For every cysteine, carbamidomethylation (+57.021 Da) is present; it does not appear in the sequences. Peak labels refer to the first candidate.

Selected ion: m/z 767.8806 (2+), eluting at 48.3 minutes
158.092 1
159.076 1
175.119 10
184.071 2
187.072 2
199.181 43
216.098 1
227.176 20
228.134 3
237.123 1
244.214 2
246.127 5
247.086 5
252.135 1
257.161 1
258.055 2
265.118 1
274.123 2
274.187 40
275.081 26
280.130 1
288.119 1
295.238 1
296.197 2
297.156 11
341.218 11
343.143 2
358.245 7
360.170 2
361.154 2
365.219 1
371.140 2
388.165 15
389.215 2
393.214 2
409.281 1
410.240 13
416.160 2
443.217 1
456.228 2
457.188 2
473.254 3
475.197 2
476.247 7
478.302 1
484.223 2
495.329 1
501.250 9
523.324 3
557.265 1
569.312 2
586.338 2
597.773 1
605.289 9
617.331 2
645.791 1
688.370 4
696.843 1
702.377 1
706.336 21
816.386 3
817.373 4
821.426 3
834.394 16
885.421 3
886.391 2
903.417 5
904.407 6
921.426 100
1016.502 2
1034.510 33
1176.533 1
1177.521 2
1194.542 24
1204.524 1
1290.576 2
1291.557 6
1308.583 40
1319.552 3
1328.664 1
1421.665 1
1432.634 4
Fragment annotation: {"175.119": "y1", "274.187": "y2", "389.215": "y3", "476.247": "y4", "605.289": "y5", "706.336": "y6", "834.394": "y7", "921.426": "y8", "1034.510": "y9", "1194.542": "y10", "597.773": "y10^2+", "1308.583": "y11", "1421.665": "y12", "227.176": "b2", "341.218": "b3", "501.250": "b4", "158.092": "y1-NH3", "257.161": "y2-NH3", "816.386": "y7-H2O", "817.373": "y7-NH3", "903.417": "y8-H2O", "904.407": "y8-NH3", "1016.502": "y9-H2O", "1176.533": "y10-H2O", "1177.521": "y10-NH3", "1290.576": "y11-H2O", "1291.557": "y11-NH3", "645.791": "y11-H2O^2+", "484.223": "b4-NH3", "199.181": "a2", "473.254": "a4", "216.098": "internal-SQ", "228.134": "internal-IN", "246.127": "internal-CI-CO", "247.086": "internal-NC-CO", "274.123": "internal-CI", "275.081": "internal-NC", "343.143": "internal-CIS-H2O", "361.154": "internal-CIS", "388.165": "internal-INC", "475.197": "internal-NCIS"}
Ranking:
- LINCISQTESDVR	very high
Chemical formula: C62H107N19O24S
Calculated mass: 1533.7457 Da
Precursor error: +0.6 ppm
Bonds covered: 12 of 12
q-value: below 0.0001
Protein: Ras GTPase activating protein, putative (EHI_035800, C4LY07)
Residues: 173-185
Taxon: Entamoeba histolytica
Residues the ladder does not order: none

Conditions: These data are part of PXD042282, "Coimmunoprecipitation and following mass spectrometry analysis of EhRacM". Sample species: Entamoeba histolytica HM-1:IMSS. Experimental condition: strain: HM-1:IMSS; material: trophozoites; genotype: HA-EhRacM overexpression; treatment: DSP crosslinking; medium: BIS medium; extract: anti-HA co-immunoprecipitation eluate. Protease for the digest: trypsin. Acquired on Orbitrap Fusion Lumos.